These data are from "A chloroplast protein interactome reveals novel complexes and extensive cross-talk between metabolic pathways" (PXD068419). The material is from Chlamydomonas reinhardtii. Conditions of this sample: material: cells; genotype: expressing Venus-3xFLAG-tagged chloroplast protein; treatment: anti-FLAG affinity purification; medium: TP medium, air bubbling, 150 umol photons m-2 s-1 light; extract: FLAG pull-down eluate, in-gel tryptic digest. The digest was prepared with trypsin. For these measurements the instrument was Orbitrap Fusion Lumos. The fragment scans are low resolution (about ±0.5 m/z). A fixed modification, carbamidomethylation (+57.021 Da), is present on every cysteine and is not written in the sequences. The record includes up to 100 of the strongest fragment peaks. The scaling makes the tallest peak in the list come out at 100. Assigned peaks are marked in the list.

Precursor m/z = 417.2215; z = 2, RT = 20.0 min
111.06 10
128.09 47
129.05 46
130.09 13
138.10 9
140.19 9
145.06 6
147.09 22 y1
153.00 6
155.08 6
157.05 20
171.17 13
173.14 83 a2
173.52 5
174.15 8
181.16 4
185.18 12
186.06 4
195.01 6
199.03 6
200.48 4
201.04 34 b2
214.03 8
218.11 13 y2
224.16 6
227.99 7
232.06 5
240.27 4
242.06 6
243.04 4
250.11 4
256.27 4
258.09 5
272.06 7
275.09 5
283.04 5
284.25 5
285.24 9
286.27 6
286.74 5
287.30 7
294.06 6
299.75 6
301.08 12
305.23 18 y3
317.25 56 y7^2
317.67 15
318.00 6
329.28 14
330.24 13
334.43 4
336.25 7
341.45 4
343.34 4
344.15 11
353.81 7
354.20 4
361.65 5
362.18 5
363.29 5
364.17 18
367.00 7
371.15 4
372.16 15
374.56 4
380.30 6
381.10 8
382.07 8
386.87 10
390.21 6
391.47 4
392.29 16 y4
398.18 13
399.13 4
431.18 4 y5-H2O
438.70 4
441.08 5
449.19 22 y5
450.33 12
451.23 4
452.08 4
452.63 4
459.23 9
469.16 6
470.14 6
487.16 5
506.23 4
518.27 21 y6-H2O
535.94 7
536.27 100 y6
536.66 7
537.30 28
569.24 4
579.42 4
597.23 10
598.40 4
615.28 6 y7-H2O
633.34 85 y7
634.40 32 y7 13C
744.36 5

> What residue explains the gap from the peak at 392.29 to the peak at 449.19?
The spacing comes out at 56.90. That corresponds to glycine (G), residue mass 57.02.

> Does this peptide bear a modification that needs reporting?
No reportable modification.

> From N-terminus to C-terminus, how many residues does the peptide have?
9 residues in total.

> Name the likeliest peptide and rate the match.
VTPSGSSAK
How sure: firm
Other possibilities: nothing close

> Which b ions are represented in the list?
b2.